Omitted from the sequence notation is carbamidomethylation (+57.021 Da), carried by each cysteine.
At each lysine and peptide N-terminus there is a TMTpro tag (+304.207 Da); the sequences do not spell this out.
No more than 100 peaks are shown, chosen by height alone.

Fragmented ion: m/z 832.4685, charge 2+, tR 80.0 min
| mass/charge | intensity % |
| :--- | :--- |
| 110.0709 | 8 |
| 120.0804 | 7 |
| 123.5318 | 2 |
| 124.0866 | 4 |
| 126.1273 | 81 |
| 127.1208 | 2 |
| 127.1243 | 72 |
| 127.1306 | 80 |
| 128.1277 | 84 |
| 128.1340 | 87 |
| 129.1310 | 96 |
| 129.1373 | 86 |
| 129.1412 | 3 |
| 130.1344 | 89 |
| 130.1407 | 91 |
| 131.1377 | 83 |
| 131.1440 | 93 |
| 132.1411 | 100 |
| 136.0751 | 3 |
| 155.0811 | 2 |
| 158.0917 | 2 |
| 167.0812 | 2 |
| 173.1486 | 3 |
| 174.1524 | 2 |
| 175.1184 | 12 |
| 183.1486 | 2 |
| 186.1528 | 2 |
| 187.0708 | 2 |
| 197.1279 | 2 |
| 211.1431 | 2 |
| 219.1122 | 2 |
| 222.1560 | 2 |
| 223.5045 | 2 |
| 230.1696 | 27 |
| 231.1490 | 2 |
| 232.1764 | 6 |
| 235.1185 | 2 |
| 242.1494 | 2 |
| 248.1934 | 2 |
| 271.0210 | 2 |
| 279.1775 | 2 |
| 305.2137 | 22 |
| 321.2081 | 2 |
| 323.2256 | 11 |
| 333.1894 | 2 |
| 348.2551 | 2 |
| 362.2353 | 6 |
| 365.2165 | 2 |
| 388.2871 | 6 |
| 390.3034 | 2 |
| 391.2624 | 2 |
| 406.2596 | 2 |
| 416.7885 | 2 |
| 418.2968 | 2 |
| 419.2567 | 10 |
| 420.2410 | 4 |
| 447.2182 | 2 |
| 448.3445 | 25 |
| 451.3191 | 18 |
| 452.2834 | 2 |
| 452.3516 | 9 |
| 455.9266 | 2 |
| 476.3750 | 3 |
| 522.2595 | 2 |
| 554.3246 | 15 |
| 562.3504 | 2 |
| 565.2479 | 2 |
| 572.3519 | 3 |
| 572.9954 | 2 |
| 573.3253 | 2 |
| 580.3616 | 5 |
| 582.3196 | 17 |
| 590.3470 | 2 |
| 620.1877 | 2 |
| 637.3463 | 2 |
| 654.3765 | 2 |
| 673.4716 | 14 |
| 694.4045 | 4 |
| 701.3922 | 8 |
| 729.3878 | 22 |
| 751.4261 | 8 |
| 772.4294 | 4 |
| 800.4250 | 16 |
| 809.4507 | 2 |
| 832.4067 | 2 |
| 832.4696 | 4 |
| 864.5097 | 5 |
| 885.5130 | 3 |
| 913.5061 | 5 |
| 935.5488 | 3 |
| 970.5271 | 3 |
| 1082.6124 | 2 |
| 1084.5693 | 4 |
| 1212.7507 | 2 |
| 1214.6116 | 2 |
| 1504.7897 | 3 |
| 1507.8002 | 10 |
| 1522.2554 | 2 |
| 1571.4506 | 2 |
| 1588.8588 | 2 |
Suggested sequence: GGYFALGNEK
ID confidence: confident
Mods: only the fixed ones | Calculated monoisotopic mass: 1662.9227 Da | Protein: U3 small nucleolar RNA-associated protein 18 homolog (Utp18, Q5SSI6) | Organism: Mus musculus | Observed mass: 1662.922 Da
Fragment assignments:
| m/z | ion |
|---|---|
| 451.3191 | y1 +K |
| 580.3616 | y2 +E |
| 694.4045 | y3 +N |
| 751.4261 | y4 +G |
| 864.5097 | y5 +L |
| 935.5488 | y6 +A |
| 1082.6124 | y7 +F |
| 362.2353 | b1 +G |
| 419.2567 | b2 +G |
| 582.3196 | b3 +Y |
| 729.3878 | b4 +F |
| 800.4250 | b5 +A |
| 913.5061 | b6 +L |
| 970.5271 | b7 +G |
| 1084.5693 | b8 +N |
| 562.3504 | y2-H2O |
| 391.2624 | a2 |
| 554.3246 | a3 |
| 701.3922 | a4 |
| 772.4294 | a5 |
| 885.5130 | a6 |
| 832.4696 | p++ |
| 242.1494 | internal ALG |
| 120.0804 | immonium F |
| 136.0751 | immonium Y |
| 305.2137 | intact tag |
| 126.1273 | reporter ion |
| 127.1208 | reporter ion |
| 127.1243 | reporter ion |
| 127.1306 | reporter ion |
| 128.1277 | reporter ion |
| 128.1340 | reporter ion |
| 129.1310 | reporter ion |
| 129.1373 | reporter ion |
| 129.1412 | reporter ion |
| 130.1344 | reporter ion |
| 130.1407 | reporter ion |
| 131.1377 | reporter ion |
| 131.1440 | reporter ion |
| 132.1411 | reporter ion |

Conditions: Taxonomy: Mus musculus. Sample conditions: material: chondrocytes; extract: total protein (unenriched); fraction: 12. Proteins were cut into peptides with trypsin. What were the spectra measured on? Orbitrap Fusion Lumos.